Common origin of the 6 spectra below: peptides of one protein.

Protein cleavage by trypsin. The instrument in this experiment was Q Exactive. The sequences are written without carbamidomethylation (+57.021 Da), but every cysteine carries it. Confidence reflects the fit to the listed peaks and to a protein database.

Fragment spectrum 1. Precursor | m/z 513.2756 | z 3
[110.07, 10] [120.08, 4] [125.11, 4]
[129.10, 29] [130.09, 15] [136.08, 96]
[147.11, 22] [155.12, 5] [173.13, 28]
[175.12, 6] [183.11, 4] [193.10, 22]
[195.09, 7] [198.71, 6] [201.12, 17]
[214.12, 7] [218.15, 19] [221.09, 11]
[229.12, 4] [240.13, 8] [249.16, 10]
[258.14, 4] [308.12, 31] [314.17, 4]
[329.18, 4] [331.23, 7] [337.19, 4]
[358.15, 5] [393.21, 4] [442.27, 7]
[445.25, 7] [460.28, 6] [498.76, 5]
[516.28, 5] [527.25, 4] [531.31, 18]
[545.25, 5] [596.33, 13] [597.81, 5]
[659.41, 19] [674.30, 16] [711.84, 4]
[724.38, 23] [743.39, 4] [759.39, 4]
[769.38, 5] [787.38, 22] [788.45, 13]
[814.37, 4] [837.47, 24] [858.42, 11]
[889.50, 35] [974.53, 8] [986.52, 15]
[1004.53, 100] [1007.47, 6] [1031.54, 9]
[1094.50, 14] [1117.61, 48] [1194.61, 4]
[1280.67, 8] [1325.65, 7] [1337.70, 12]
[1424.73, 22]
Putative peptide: LSGYIDTEKAEIAK (confidence 0.99)
Assignments: 1004.53 -> y9; 136.08 -> Imm-Y; 1117.61 -> y10; 889.50 -> y8; 308.12 -> internal SGY; 129.10 -> y1-H2O; 173.13 -> a2; 1424.73 -> y13; 147.11 -> y1; 193.10 -> internal GY-CO; 659.41 -> y6; 218.15 -> y2; 531.31 -> y5; 201.12 -> b2; 130.09 -> y1-NH3; 986.52 -> y9-H2O; 788.45 -> y7; 1337.70 -> y12; 221.09 -> internal GY; 240.13 -> b3-H2O; 1280.67 -> y11; 445.25 -> y8++; 442.27 -> y4-H2O; 331.23 -> y3; 460.28 -> y4; 516.28 -> b5-H2O; 229.12 -> internal ID; 183.11 -> b2-H2O; 329.18 -> internal EKA; 314.17 -> internal AEI; 258.14 -> b3

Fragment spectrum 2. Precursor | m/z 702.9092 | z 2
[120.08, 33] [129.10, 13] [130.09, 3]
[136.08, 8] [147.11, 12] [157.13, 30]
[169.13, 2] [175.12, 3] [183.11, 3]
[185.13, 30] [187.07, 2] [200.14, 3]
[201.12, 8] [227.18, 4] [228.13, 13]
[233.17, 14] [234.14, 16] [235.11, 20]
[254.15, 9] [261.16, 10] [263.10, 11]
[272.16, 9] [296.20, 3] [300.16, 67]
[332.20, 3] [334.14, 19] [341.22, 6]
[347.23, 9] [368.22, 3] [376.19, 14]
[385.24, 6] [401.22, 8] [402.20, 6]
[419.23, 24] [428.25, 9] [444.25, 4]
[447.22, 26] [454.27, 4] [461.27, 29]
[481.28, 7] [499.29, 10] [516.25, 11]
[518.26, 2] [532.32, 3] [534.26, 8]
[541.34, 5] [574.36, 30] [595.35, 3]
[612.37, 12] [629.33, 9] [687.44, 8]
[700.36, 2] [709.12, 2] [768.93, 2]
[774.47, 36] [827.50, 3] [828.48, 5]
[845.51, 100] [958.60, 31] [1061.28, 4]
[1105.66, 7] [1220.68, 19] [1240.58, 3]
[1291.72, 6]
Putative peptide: IADFIASILNISK (confidence 0.99)
Assignments: 845.51 -> y8; 300.16 -> b3; 774.47 -> y7; 120.08 -> Imm-F; 958.60 -> y9; 185.13 -> b2; 574.36 -> y5; 157.13 -> a2; 461.27 -> y4; 447.22 -> b4; 419.23 -> a4; 235.11 -> internal DF-CO; 1220.68 -> y11; 334.14 -> internal ADF; 234.14 -> y2; 233.17 -> internal FI-CO; 376.19 -> internal DFI; 129.10 -> y1-H2O; 228.13 -> internal LN; 147.11 -> y1; 263.10 -> internal DF; 261.16 -> internal FI; 347.23 -> y3; 428.25 -> internal SILN; 272.16 -> a3; 201.12 -> internal SI; 687.44 -> y6; 1105.66 -> y10; 1291.72 -> y12; 341.22 -> internal ILN; 385.24 -> internal IASI; 828.48 -> y8-NH3; 227.18 -> internal IL; 444.25 -> y4-NH3; 130.09 -> y1-NH3; 827.50 -> y8-H2O; 200.14 -> internal LN-CO; 332.20 -> internal FIA; 183.11 -> internal SI-H2O; 187.07 -> internal AD

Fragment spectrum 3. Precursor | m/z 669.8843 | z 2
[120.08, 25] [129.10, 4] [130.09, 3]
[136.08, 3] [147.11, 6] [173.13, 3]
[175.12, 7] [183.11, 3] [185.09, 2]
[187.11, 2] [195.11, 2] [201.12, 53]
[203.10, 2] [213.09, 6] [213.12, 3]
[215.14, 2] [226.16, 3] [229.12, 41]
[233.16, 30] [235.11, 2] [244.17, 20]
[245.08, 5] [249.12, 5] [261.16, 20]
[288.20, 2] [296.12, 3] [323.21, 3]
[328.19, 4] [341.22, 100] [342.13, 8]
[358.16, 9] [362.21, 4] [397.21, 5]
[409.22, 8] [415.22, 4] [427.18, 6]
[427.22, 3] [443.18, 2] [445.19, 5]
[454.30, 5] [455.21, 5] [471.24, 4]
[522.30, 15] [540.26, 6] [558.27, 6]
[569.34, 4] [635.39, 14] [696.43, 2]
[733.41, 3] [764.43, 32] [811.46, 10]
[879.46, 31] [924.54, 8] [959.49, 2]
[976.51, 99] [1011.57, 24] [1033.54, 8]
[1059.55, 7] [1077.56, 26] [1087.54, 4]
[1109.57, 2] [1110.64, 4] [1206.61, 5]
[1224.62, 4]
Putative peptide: DLVSIDELLPPK (confidence 0.90)
Assignments: 341.22 -> y3; 201.12 -> a2; 229.12 -> b2; 1011.57 -> y9; 244.17 -> y2; 811.46 -> y7; 358.16 -> internal IDE; 924.54 -> y8; 147.11 -> y1; 397.21 -> b4-H2O; 445.19 -> internal SIDE; 454.30 -> y4; 1110.64 -> y10; 328.19 -> b3; 415.22 -> b4; 129.10 -> y1-H2O; 471.24 -> internal IDEL; 323.21 -> y3-H2O; 130.09 -> y1-NH3; 226.16 -> y2-H2O; 696.43 -> y6

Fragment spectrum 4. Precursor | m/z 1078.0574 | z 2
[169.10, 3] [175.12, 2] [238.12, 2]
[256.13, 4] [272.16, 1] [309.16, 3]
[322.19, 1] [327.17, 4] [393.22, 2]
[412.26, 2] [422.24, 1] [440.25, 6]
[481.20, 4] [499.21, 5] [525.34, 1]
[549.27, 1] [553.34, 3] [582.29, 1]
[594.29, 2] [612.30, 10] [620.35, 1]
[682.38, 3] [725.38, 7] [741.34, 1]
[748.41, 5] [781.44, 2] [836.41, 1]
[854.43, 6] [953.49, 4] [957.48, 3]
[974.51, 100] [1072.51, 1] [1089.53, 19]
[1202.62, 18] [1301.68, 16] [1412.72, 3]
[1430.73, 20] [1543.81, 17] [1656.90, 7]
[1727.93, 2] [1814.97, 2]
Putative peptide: GDPASALLEVLDPEQNIAFR (confidence 0.99)
Assignments: 974.51 -> y8; 1430.73 -> y12; 1089.53 -> y9; 1202.62 -> y10; 1543.81 -> y13; 1301.68 -> y11; 612.30 -> b7; 1656.90 -> y14; 725.38 -> b8; 854.43 -> b9; 440.25 -> internal PASAL; 499.21 -> b6; 748.41 -> y6; 327.17 -> internal PASA; 481.20 -> b6-H2O; 256.13 -> internal PAS; 953.49 -> b10; 553.34 -> internal PASALL; 957.48 -> y8-NH3; 169.10 -> internal PA; 1412.72 -> y12-H2O; 393.22 -> y3; 1727.93 -> y15; 175.12 -> y1; 594.29 -> b7-H2O; 238.12 -> internal PAS-H2O; 1814.97 -> y16; 1072.51 -> y9-NH3; 620.35 -> y5; 272.16 -> internal SAL; 836.41 -> b9-H2O; 322.19 -> y2; 582.29 -> internal PEQNI

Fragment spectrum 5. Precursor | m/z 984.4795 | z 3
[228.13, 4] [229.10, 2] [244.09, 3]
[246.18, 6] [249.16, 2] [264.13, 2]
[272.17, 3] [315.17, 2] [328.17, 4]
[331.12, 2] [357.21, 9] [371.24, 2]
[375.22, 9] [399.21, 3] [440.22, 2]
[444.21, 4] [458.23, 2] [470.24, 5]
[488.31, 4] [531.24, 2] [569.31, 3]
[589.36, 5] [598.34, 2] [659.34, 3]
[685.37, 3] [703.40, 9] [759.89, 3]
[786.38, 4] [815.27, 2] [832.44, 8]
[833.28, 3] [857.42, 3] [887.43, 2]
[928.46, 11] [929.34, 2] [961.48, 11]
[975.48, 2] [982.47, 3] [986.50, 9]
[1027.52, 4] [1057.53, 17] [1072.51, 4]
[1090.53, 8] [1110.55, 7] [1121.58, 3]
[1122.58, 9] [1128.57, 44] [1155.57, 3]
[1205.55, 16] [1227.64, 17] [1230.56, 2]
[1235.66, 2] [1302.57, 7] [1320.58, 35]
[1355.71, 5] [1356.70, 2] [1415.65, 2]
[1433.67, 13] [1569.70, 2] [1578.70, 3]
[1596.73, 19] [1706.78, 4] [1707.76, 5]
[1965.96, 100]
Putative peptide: TVNESKPMVAAVQYLDDEEENTIEVK (confidence 0.99)
Assignments: 1128.57 -> b11; 1320.58 -> y11; 1596.73 -> y13; 1227.64 -> b12; 1057.53 -> b10; 1205.55 -> y10; 1433.67 -> y12; 961.48 -> y8; 703.40 -> y6; 357.21 -> y3-H2O; 986.50 -> b9; 375.22 -> y3; 1090.53 -> y9; 832.44 -> y7; 1110.55 -> b11-H2O; 1302.57 -> y11-H2O; 246.18 -> y2; 470.24 -> internal PMVAA; 1355.71 -> b13; 589.36 -> y5; 1707.76 -> y14-NH3; 488.31 -> y4; 228.13 -> internal VQ; 328.17 -> internal PMV; 1072.51 -> y9-H2O; 1706.78 -> y14-H2O; 444.21 -> b4; 244.09 -> internal NE; 569.31 -> internal PMVAAV; 1578.70 -> y13-H2O; 659.34 -> b6; 759.89 -> b14++; 399.21 -> internal PMVA; 1415.65 -> y12-H2O; 531.24 -> b5; 331.12 -> internal NES; 315.17 -> b3; 887.43 -> b8; 229.10 -> internal PM; 458.23 -> internal ENTI

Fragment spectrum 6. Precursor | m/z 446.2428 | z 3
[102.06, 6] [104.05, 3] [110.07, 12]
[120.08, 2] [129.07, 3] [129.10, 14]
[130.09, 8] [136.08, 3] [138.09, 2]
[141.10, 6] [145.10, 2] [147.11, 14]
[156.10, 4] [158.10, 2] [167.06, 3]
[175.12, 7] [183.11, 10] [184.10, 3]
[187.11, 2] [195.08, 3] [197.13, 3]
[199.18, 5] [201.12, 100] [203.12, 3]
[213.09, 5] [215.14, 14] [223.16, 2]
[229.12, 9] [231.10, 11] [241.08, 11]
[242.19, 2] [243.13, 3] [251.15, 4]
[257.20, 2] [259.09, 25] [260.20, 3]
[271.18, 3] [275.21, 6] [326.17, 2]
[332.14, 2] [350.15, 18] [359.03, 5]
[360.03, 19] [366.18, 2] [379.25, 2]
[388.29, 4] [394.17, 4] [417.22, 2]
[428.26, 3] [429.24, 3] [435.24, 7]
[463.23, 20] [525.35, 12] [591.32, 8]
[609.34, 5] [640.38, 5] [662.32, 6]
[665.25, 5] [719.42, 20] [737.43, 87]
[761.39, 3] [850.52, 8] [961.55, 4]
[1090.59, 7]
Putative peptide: DLEEIPDHIKK (confidence 0.99)
Assignments: 201.12 -> a2; 737.43 -> y6; 259.09 -> internal EE; 719.42 -> y6-H2O; 463.23 -> internal IPDH; 350.15 -> internal PDH; 129.10 -> y1-H2O; 147.11 -> y1; 215.14 -> internal LE-CO; 525.35 -> y4; 110.07 -> Imm-H; 231.10 -> internal EE-CO; 241.08 -> internal EE-H2O; 229.12 -> b2; 591.32 -> internal PDHIK; 130.09 -> y1-NH3; 850.52 -> y7; 1090.59 -> y9-H2O; 102.06 -> Imm-E; 275.21 -> y2; 640.38 -> y5; 213.09 -> internal PD; 961.55 -> y8-H2O; 388.29 -> y3; 251.15 -> internal HI; 243.13 -> internal LE; 257.20 -> y2-H2O; 223.16 -> internal HI-CO; 379.25 -> internal HIK; 326.17 -> internal IPD; 366.18 -> internal DHI; 242.19 -> internal IK

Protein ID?
Lon protease (lon, A0A0B7GSF2, Treponema phagedenis).

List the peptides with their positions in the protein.
DLVSIDELLPPK (55-66), TVNESKPMVAAVQYLDDEEENTIEVK (158-183), IADFIASILNISK (220-232), GDPASALLEVLDPEQNIAFR (490-509), LSGYIDTEKAEIAK (547-560), DLEEIPDHIKK (803-813).

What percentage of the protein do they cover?
96/839 residues (11%).